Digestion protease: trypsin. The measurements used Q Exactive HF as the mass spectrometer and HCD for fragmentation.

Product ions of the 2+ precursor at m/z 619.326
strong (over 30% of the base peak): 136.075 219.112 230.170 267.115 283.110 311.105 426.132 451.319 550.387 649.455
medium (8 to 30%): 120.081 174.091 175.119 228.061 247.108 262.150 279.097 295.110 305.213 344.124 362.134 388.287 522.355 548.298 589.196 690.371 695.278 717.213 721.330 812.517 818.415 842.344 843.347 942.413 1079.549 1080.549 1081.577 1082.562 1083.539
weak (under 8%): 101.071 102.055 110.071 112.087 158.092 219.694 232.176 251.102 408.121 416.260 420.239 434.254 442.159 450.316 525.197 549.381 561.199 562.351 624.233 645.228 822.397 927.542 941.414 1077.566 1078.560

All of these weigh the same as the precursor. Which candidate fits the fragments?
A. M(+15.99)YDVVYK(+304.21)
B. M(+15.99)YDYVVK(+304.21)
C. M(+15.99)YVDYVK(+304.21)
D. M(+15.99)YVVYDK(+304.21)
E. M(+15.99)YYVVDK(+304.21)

Best fit: B

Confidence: high
Ions assigned: 451.319 = y1+; 550.387 = y2+; 649.455 = y3+; 812.517 = y4+; 927.542 = y5+; 311.105 = b2+; 426.132 = b3+; 589.196 = b4+; 247.108 = b2-CH4SO+; 362.134 = b3-CH4SO+; 408.121 = b3-H2O+; 525.197 = b4-CH4SO+; 283.110 = a2+; 561.199 = a4+; 251.102 = int(YD-CO); 279.097 = int(YD); 442.159 = int(YDY); 136.075 = imm(Y); 305.213 = whole tag